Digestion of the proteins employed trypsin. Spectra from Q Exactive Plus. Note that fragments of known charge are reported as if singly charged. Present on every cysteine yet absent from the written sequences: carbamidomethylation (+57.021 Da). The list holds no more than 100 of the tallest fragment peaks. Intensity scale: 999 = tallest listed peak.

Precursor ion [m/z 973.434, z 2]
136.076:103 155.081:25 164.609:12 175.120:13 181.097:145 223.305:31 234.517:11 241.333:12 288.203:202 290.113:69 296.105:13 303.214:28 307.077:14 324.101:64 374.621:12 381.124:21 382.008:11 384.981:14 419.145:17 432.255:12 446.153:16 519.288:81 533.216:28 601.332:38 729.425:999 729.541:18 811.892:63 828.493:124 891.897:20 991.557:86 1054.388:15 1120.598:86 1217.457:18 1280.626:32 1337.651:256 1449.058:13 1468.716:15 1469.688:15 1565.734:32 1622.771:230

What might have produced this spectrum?
YCGPMGCEYVPLSERK
Chance of being right: 99%

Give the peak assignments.
729.425 -> y6 | 1337.651 -> y11 | 1622.771 -> y14 | 828.493 -> y7 | 136.076 -> immonium Y | 1120.598 -> y9 | 991.557 -> y8 | 519.288 -> y4 | 324.101 -> b2 | 811.892 -> y14^2+ | 1565.734 -> y13 | 1280.626 -> y10 | 303.214 -> y2 | 155.081 -> internal GP | 381.124 -> b3 | 891.897 -> y15^2+ | 1217.457 -> b10 | 446.153 -> internal CGPM | 296.105 -> a2 | 432.255 -> y3

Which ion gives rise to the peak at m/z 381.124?
The ion b3 accounts for m/z 381.124: the first 3 residues (YCG), charge 1+.

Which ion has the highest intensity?
At m/z 729.425: y6, corresponding to the last 6 residues (PLSERK), charge 1+.

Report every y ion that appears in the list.
y2, y3, y4, y6, y7, y8, y9, y10, y11, y13, y14 and y15.